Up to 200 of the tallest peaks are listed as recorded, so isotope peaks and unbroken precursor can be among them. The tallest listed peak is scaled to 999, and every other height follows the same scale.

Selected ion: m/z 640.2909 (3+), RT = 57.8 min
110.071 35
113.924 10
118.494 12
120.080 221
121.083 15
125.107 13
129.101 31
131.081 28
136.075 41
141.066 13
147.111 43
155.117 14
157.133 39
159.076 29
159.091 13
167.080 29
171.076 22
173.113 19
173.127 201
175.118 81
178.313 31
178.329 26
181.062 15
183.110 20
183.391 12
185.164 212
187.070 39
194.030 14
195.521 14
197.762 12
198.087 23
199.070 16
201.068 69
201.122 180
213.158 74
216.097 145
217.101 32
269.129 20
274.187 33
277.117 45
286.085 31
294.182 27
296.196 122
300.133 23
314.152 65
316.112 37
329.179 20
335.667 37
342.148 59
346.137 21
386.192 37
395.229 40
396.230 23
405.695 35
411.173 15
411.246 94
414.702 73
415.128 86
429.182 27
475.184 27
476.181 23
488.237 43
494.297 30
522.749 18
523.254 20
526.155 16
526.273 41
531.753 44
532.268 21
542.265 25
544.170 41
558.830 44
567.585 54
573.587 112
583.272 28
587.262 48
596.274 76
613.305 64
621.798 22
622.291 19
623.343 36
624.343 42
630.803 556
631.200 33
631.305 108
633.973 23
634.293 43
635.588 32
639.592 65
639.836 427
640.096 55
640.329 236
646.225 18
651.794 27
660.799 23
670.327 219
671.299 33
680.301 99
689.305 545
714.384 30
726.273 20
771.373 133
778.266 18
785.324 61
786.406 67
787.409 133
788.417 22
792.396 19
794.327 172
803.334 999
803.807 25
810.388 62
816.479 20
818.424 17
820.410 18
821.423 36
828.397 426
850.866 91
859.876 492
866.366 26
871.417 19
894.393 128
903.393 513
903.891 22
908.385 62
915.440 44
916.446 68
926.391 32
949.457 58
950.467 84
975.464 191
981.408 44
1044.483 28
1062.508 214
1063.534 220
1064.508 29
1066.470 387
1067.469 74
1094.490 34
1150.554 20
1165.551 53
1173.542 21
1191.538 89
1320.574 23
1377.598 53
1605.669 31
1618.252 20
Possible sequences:
- LSIC[Nethylmaleimide]GEESFGTGSDHVR, 99%
Modifications: N-ethylmaleimide on C4; Chemical formula: C80H123N23O30S; Theoretical neutral mass: 1917.8527 Da; Precursor mass error: -0.9 ppm; Matched intensity: 56%; Bond coverage: 16 of 16; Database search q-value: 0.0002; Measured neutral mass: 1917.851 Da
Fragment matches: 803.334 = y14(2+), 689.305 = y13(2+), 903.393 = y16(2+), 859.876 = y15(2+), 828.397 = y8, 120.080 = immonium F, 670.327 = y6, 173.127 = a2, 975.464 = y9, 201.122 = b2, 794.327 = y14-18(2+), 771.373 = y7, 894.393 = y16-18(2+), 296.196 = b3-18, 573.587 = y15(3+), 680.301 = y13-18(2+), 411.246 = y3, 850.866 = y15-18(2+), 1191.538 = y11, 415.128 = int(C[Nethylmaleimide]GE), 175.118 = y1, 596.274 = y11(2+), 414.702 = y8(2+), 314.152 = int(IC[Nethylmaleimide]-28), 613.305 = y5, 810.388 = y8-18, 342.148 = int(IC[Nethylmaleimide]), 1377.598 = y13, 587.262 = y11-18(2+), 531.753 = y10(2+), 488.237 = y9(2+), 634.293 = precursor-18(3+), 544.170 = int(C[Nethylmaleimide]GEE), 526.273 = y4, 187.070 = int(GE), 386.192 = y7(2+), 316.112 = int(GEE), 335.667 = y6(2+), 405.695 = y8-18(2+), 110.071 = immonium H, 274.187 = y2, 926.391 = b8-18, 286.085 = int(C[Nethylmaleimide]G), 1605.669 = y14, 159.076 = int(GT), 131.081 = int(GT-28), 1044.483 = y10-18, 651.794 = y12-18(2+), 429.182 = int(SIC[Nethylmaleimide]), 542.265 = b4, 1320.574 = y12, 660.799 = y12(2+), 903.891 = y16(2+) M+1, 523.254 = y10-18(2+) M+1, 183.110 = b2-18, 522.749 = y10-18(2+), 121.083 = immonium F M+1, 411.173 = int(SIC[Nethylmaleimide]-18), 141.066 = int(GT-18)
Looks chimeric with: QSFEYEVTFK/2 at m/z 639.31, with 147.111 = y1, 216.097 = b2, 294.182 = y2, 395.229 = y3, 494.297 = y4, 623.343 = y5, 786.406 = y6, 915.440 = y7, 1062.508 = y8

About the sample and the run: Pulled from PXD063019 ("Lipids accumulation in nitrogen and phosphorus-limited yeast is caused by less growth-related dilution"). Organisms in this study: Yarrowia lipolytica and Rhodotorula toruloides. Protease: trypsin. Fragmentation: HCD.